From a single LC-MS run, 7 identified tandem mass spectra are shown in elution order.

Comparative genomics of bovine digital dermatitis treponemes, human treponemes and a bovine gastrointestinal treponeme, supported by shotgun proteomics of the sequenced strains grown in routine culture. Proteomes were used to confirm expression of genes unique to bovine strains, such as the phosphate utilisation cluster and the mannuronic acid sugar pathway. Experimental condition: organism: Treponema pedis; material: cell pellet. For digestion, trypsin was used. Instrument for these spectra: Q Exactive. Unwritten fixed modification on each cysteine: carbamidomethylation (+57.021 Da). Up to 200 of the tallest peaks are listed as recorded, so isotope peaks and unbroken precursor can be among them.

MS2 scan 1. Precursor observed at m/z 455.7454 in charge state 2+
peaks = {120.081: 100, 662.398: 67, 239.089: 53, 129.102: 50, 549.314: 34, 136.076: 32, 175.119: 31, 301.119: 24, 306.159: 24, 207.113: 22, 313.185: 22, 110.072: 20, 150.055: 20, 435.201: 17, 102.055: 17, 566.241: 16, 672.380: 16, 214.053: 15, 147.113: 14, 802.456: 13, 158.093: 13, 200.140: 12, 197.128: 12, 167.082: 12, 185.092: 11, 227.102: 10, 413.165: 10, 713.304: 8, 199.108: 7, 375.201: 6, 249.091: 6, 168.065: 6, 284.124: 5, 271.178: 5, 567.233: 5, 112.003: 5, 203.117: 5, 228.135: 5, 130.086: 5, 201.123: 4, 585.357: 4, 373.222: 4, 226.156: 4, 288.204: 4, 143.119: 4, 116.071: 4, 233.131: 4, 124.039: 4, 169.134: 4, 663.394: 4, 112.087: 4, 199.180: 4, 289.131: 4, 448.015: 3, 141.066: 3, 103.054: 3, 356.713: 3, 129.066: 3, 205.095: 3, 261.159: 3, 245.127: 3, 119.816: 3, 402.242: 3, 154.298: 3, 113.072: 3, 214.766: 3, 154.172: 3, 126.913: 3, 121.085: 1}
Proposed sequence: TM(ox)LFNIR - confident, 99%
Assigned peaks:
y1	175.119
y2	288.204
y3	402.242
y4	549.314
y5	662.398
b2	249.091
y1-NH3	158.093
y2-NH3	271.178
b2-CH4SO	185.092
int LFN	375.201
R-NH3 immonium	112.087
F immonium	120.081
F immonium 13C	121.085

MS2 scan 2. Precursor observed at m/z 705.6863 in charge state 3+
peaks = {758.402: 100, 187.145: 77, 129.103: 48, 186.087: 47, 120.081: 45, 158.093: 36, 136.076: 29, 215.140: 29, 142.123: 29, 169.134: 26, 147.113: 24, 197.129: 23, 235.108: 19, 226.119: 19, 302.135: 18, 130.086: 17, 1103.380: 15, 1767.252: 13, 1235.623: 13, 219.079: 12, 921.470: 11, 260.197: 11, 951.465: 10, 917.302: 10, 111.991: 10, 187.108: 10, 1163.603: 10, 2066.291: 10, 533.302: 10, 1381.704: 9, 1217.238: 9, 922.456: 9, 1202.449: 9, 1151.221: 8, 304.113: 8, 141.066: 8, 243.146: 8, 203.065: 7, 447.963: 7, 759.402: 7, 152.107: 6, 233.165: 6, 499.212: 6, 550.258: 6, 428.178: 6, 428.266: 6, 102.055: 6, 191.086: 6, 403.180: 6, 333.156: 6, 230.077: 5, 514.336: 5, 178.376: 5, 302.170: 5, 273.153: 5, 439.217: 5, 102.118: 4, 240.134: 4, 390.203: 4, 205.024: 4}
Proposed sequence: ITSDVSMFANKYPQSDALK - confident, 99%
Assigned peaks:
y1	147.113
y2	260.197
y7	758.402
y8	921.470
y10	1163.603
y12	1381.704
b2	215.140
b3	302.170
y1-H2O	129.103
y1-NH3	130.086
b2-H2O	197.129
a2	187.145
int AN-CO	158.093
int AN	186.087
int VS	187.108
int SM-CO	191.086
int SD	203.065
int SM	219.079
int PQ	226.119
int NK	243.146
int SDV	302.135
int TSD	304.113
int FAN	333.156
int TSDV	403.180
int PQSD	428.178
int PQSDA	499.212
F immonium	120.081
Y immonium	136.076
y7 13C	759.402

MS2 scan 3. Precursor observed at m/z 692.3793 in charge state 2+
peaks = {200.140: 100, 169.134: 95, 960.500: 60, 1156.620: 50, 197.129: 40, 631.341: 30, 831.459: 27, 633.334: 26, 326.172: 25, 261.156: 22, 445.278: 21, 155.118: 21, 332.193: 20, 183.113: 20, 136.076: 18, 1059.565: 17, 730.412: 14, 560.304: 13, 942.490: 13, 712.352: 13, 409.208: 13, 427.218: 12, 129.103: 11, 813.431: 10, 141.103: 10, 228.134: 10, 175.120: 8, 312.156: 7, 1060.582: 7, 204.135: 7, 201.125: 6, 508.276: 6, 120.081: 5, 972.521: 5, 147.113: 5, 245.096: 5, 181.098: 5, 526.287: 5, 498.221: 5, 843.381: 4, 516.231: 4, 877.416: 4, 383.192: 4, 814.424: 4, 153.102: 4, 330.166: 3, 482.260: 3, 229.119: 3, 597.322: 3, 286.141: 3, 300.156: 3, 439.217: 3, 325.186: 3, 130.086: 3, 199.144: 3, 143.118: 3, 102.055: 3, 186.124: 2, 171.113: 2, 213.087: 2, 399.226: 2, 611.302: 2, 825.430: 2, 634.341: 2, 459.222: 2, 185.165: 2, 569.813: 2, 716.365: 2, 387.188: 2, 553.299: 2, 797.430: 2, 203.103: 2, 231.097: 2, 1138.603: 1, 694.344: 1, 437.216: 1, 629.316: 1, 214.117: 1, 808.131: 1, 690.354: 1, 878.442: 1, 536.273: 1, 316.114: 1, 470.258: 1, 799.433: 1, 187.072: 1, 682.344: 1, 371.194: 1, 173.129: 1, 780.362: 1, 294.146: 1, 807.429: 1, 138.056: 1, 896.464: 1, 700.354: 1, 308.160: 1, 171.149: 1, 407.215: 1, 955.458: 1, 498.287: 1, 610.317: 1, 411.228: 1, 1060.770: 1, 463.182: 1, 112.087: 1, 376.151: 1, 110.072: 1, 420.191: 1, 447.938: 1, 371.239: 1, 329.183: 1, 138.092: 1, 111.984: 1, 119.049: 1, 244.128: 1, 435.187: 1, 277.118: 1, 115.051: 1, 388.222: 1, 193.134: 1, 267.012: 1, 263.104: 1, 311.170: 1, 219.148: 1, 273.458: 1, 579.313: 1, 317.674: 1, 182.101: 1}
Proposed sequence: NIPVETVADLAGGK - confident, 99%
Assigned peaks:
y1	147.113
y2	204.135
y3	261.156
y4	332.193
y5	445.278
y6	560.304
y7	631.341
y8	730.412
y9	831.459
y10	960.500
y11	1059.565
y12	1156.620
b2	228.134
b3	325.186
b5	553.299
y1-H2O	129.103
y1-NH3	130.086
y2-H2O	186.124
y3-NH3	244.128
y9-NH3	814.424
y10-H2O	942.490
y12-H2O	1138.603
y12-H2O++	569.813
b3-NH3	308.160
b5-NH3	536.273
b8-NH3	807.429
a2	200.140
int GG	115.051
int VA-CO	143.118
int PV-CO	169.134
int VA	171.113
int TV-CO	173.129
int TV-H2O	183.113
int AD	187.072
int PV	197.129
int TV	201.125
int ET-CO	203.103
int ET-H2O	213.087
int VE	229.119
int ET	231.097
int VAD	286.141
int ADL	300.156
int VET-H2O	312.156
int PVE	326.172
int VET	330.166
int ADLA	371.194
int TVAD	387.188
int VADL	399.226
int PVET	427.218
int PVETV	526.287
int PVETVA	597.322
E immonium	102.055

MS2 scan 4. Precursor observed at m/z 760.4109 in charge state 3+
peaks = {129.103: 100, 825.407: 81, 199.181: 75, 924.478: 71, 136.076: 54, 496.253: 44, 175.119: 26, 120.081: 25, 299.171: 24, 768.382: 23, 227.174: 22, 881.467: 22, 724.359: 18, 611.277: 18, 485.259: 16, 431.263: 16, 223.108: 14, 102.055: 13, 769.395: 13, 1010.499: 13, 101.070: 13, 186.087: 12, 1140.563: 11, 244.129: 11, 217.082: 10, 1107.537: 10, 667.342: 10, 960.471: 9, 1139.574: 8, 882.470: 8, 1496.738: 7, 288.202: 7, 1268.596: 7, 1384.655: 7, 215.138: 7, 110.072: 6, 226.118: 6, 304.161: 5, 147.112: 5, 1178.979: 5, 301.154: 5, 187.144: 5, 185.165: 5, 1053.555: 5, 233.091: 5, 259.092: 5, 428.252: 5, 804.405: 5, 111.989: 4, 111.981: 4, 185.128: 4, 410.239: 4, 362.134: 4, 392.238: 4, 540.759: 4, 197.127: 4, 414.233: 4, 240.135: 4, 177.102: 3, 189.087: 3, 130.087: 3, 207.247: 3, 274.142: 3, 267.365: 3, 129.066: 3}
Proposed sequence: LIADKLEIDESKVTLDSSFR - probable, 90%
Assigned peaks:
y1	175.119
y4	496.253
y5	611.277
y6	724.359
y7	825.407
y8	924.478
y13	1496.738
b2	227.174
b7++	392.238
y14-H2O++	804.405
a2	199.181
int IA	185.128
int TL-CO	187.144
int ES-CO	189.087
int TL-H2O	197.127
int TL	215.138
int ES	217.082
int DK	244.129
int IADK	428.252
E immonium	102.055
F immonium	120.081
Further peaks fit a co-eluting peptide: YSEEELTSYLER (2+, m/z 759.85): y2 304.161, y5 667.342, y6 768.382, y7 881.467, y10 1268.596

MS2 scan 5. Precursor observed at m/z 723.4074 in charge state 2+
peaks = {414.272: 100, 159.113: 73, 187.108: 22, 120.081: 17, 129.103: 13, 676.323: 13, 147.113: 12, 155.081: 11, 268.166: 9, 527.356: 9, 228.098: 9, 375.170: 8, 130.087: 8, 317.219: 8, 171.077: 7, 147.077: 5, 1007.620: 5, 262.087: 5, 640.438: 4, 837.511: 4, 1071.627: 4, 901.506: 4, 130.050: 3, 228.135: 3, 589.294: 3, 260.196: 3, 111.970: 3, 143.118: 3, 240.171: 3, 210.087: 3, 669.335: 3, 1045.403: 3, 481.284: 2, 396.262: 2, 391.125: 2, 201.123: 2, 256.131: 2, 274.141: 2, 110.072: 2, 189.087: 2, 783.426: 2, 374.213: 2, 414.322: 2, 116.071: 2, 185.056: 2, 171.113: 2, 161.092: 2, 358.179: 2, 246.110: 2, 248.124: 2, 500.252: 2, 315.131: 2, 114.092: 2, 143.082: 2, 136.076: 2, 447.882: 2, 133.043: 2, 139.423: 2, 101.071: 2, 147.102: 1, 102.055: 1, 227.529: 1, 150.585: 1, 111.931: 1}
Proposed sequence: SVSTGLNM(ox)LLPGIK - confident, 99%
Assigned peaks:
y1	147.113
y2	260.196
y3	317.219
y4	414.272
y5	527.356
y6	640.438
y10	1071.627
b2	187.108
b3	274.141
y1-H2O	129.103
y1-NH3	130.087
y4-H2O	396.262
y10-CH4SO	1007.620
b3-H2O	256.131
a2	159.113
int GL-CO	143.118
int PG	155.081
int ST-CO	161.092
int ST-H2O	171.077
int GL	171.113
int ST	189.087
int STG-H2O	228.098
int LN	228.135
int STG	246.110
int NM(ox)	262.087
int LPG	268.166
int M(ox)LL	374.213
int LNM(ox)	375.170

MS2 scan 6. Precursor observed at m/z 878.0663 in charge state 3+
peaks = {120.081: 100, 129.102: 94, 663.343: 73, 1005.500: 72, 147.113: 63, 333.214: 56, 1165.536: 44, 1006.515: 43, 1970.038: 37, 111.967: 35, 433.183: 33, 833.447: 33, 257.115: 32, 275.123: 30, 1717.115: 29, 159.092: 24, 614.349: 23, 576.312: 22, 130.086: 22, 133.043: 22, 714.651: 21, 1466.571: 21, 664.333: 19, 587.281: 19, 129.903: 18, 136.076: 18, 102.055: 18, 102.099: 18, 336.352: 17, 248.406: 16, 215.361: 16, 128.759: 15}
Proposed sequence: KDGSILMENNAM(ox)FCGDGISGWSVK - probable, 85%
Assigned peaks:
y1	147.113
y3	333.214
y5	576.312
y6	663.343
y8	833.447
y10	1005.500
y11	1165.536
b6	614.349
b11++	587.281
y1-H2O	129.102
y1-NH3	130.086
E immonium	102.055
F immonium	120.081
C(cam) immonium	133.043
W immonium	159.092

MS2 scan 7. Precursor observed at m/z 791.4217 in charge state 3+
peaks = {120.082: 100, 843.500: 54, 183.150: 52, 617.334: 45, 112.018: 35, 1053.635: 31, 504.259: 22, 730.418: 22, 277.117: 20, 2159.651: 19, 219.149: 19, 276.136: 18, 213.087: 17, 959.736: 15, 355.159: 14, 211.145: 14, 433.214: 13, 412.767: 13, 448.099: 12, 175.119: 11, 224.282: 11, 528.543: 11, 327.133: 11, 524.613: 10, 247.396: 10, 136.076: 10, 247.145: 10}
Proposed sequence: TGFSGTTDLLNPDPIILIAGNSR - probable, 90%
Assigned peaks:
y1	175.119
y4	433.214
y5	504.259
y6	617.334
y7	730.418
y8	843.500
y10	1053.635
int PI-CO	183.150
int PI	211.145
int PD	213.087
F immonium	120.082